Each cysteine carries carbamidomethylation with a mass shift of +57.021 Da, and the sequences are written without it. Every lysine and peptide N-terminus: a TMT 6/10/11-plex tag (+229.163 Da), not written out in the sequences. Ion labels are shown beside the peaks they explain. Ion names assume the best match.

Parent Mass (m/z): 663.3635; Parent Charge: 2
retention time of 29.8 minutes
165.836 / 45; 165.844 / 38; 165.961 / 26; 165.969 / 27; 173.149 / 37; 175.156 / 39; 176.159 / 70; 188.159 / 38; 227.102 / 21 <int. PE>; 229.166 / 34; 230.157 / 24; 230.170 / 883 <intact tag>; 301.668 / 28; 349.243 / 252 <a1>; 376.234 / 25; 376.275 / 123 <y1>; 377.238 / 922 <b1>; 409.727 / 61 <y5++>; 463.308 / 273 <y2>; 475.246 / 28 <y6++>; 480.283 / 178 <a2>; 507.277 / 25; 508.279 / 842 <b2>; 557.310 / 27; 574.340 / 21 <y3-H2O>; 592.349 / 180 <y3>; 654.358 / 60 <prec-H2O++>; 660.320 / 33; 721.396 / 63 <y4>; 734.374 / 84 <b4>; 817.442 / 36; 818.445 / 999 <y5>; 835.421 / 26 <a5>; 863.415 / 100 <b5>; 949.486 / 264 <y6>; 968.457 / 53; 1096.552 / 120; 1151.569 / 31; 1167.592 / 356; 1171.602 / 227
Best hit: FMPEESK
Estimated confidence: secure, 99%
Other candidates: none
Modified residues: only the fixed ones
Calculated monoisotopic mass: 1324.7103 Da
Precursor error: +1.6 ppm
Matched intensity: 80%
Bond coverage: 6 of 6
Source protein: Pyruvate:ferredoxin oxidoreductase (nifJ, A0ABX6NC80)
Taxon: Oceanidesulfovibrio marinus
Measured neutral mass: 1324.712 Da
Order not shown by the fragments: none

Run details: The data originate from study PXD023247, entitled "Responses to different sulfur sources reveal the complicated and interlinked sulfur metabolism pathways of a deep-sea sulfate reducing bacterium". Sample origin: Oceanidesulfovibrio marinus. Recorded for this sample: run type: fraction series; strain: CS1; material: cells. For digestion, trypsin was used. Acquisition details: instrument Q Exactive Plus, fragmentation HCD.